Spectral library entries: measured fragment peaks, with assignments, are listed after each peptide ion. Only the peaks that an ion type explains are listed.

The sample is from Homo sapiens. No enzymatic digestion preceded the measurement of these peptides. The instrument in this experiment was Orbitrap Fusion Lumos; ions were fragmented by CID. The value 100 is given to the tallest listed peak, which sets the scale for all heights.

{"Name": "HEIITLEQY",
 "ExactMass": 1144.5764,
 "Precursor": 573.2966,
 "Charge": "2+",
 "peaks": [[182.081,18,"y1"],[240.098,10,"internal EQ-18"],[243.134,10,"internal EI"],[258.108,4,"internal EQ"],[292.128,25,"y2-18"],[293.113,11,"y2-17"],[310.139,25,"y2"],[345.203,3,"b6-18(2+)"],[371.191,4,"internal LEQ"],[380.194,8,"b3"],[418.729,60,"b7(2+)"],[421.172,14,"y3-18"],[422.155,14,"y3-17"],[439.181,26,"y3"],[472.241,7,"internal TLEQ"],[473.750,7,"b8-18(2+)"],[482.759,26,"b8(2+)"],[493.277,54,"b4"],[552.266,13,"y4"],[576.313,3,"b5-18"],[594.324,27,"b5"],[636.289,3,"y5-17"],[653.314,40,"y5"],[689.397,10,"b6-18"],[707.408,89,"b6"],[836.452,90,"b7"],[946.496,4,"b8-18"],[964.509,100,"b8"]]}
Match confidence: 99%

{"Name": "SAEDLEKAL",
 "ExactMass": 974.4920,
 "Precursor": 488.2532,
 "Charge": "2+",
 "peaks": [[159.076,6,"b2"],[203.139,7,"y2"],[288.118,5,"b3"],[331.234,8,"y3"],[403.145,6,"b4"],[460.276,32,"y4"],[516.229,8,"b5"],[627.262,6,"b6-18"],[645.271,23,"b6"],[688.388,25,"y6"],[773.366,27,"b7"],[817.430,34,"y7"],[844.404,100,"b8"]]}
Match confidence: 99%

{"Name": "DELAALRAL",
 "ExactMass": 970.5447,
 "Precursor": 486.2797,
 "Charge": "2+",
 "peaks": [[203.139,26,"y2"],[217.082,13,"a2"],[245.077,51,"b2"],[358.161,59,"b3"],[359.241,65,"y3"],[364.245,10,"y7(2+)"],[385.213,5,"b7(2+)"],[420.733,18,"b8(2+)"],[429.198,61,"b4"],[472.325,69,"y4"],[500.237,46,"b5"],[543.363,100,"y5"],[595.310,4,"b6-18"],[613.321,39,"b6"],[614.400,89,"y6"],[727.486,45,"y7"],[769.422,79,"b7"],[840.460,60,"b8"]]}
Match confidence: 99%